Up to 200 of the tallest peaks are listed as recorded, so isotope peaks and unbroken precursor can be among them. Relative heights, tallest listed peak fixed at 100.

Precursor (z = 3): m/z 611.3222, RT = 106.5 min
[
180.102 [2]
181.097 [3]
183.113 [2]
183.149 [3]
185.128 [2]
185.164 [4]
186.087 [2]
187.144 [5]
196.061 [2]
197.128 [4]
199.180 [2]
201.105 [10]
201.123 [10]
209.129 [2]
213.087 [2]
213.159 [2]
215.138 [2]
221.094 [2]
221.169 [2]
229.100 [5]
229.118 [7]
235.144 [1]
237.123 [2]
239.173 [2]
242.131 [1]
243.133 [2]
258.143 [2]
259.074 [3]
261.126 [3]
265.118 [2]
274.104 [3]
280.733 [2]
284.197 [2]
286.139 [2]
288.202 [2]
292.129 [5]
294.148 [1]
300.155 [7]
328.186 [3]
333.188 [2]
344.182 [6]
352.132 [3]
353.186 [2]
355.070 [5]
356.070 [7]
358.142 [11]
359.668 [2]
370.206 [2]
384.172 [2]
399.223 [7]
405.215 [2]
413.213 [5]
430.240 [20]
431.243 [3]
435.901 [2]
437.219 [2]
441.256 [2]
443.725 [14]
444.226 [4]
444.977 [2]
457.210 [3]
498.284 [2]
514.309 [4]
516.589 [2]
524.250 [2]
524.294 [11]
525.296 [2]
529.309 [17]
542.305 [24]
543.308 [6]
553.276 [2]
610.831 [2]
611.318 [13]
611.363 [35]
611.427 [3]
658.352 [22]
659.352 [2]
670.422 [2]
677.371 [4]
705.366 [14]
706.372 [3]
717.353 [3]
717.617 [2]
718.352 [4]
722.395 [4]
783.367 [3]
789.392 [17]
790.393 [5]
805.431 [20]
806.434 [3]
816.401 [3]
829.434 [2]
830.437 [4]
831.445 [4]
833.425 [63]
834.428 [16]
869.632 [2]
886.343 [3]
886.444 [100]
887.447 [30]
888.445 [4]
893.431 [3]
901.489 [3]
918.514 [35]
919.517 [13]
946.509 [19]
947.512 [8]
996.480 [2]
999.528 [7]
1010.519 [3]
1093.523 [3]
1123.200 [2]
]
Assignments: internal-GGA 186.087; internal-VP 197.128; internal-PM-CO 201.105; internal-EV-CO 201.123; internal-PM 229.100; internal-EV 229.118; internal-TY-CO 237.123; internal-TY 265.118; internal-YQ 292.129; y3 333.188; b7-H2O 2+ 344.182; b7 2+ 353.186; internal-PME 358.142; internal-YQI 405.215; y4-NH3 413.213; y4 430.240; y4 isotope 431.243; b5 441.256; y8 2+ 443.725; y8 2+ isotope 444.226; internal-PMEV 457.210; a6 514.309; b6-H2O 524.294; b6-H2O isotope 525.296; y5 529.309; b6 542.305; b6 isotope 543.308; precursor 3+ 611.318; y6 658.352; y6 isotope 659.352; a7 677.371; b7 705.366; b7 isotope 706.372; y7 789.392; y7 isotope 790.393; a8 805.431; a8 isotope 806.434; b8-NH3 816.401; b8 833.425; b8 isotope 834.428; y8 886.444; y8 isotope 887.447; y8 2nd isotope 888.445; a9 918.514; a9 isotope 919.517; b9 946.509; b9 isotope 947.512; y9 999.528
Assignment: RVGGATYQIPMEVPASR - 0.99
Calculated monoisotopic mass: 1830.9411 Da; Mass error: +2.0 ppm; Protein: Small ribosomal subunit protein uS7 (rpsG, P59060); Organism: Chlorobaculum tepidum

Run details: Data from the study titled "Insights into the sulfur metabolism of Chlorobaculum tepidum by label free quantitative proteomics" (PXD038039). The specimen is from Chlorobaculum tepidum TLS. Experimental condition: material: whole cell lysate; time: 20 hours post incubation. The peptides come from proteins digested with trypsin. Note that fragmentation was by HCD.